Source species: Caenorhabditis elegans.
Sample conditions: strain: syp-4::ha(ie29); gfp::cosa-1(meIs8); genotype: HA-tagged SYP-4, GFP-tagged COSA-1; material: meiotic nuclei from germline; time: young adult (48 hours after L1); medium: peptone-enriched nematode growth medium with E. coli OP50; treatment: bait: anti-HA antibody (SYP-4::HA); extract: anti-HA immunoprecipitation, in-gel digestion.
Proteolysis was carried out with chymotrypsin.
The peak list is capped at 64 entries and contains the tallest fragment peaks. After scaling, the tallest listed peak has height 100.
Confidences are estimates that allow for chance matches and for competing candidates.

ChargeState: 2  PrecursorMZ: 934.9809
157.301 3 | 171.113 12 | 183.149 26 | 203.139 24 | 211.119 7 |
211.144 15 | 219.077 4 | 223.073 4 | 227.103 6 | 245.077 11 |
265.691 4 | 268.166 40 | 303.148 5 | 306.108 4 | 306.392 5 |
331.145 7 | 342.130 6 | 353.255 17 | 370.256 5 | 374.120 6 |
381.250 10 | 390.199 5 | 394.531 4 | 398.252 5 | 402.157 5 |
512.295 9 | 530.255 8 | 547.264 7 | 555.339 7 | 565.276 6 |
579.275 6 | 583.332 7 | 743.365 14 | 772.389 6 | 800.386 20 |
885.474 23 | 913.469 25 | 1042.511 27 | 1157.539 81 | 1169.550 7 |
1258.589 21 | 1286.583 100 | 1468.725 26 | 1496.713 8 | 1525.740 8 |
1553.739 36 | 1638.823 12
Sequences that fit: {"ARGINAC(+57.02)GIEDEPIGILA": "99%"}
Modifications: carbamidomethylation on C7; Chemical formula: C79H133N23O27S; Matched intensity: 86%; Cleavages seen: 12 of 17; Source protein: Pept_C1 domain-containing protein (CELE_R07E3.1, Q21810); Observed mass: 1867.947 Da
Ions assigned:
157.301 3 unknown | 171.113 12 int. GI | 183.149 26 int. PI-CO | 203.139 24 y2 | 211.119 7 b2-NH3 |
211.144 15 int. PI | 219.077 4 unknown | 223.073 4 unknown | 227.103 6 int. EP | 245.077 11 int. ED |
265.691 4 unknown | 268.166 40 int. PIG | 303.148 5 unknown | 306.108 4 unknown | 306.392 5 unknown |
331.145 7 int. C(+57.02)GI | 342.130 6 int. DEP | 353.255 17 unknown | 370.256 5 a4 | 374.120 6 int. EDE |
381.250 10 int. PIGI | 390.199 5 unknown | 394.531 4 unknown | 398.252 5 b4 | 402.157 5 unknown |
512.295 9 b5 | 530.255 8 unknown | 547.264 7 unknown | 555.339 7 a6 | 565.276 6 unknown |
579.275 6 b11^2 | 583.332 7 b6 | 743.365 14 b7 | 772.389 6 a8 | 800.386 20 b8 |
885.474 23 a9 | 913.469 25 b9 | 1042.511 27 b10 | 1157.539 81 b11 | 1169.550 7 unknown |
1258.589 21 a12 | 1286.583 100 b12 | 1468.725 26 a14 | 1496.713 8 b14 | 1525.740 8 a15 |
1553.739 36 b15 | 1638.823 12 unknown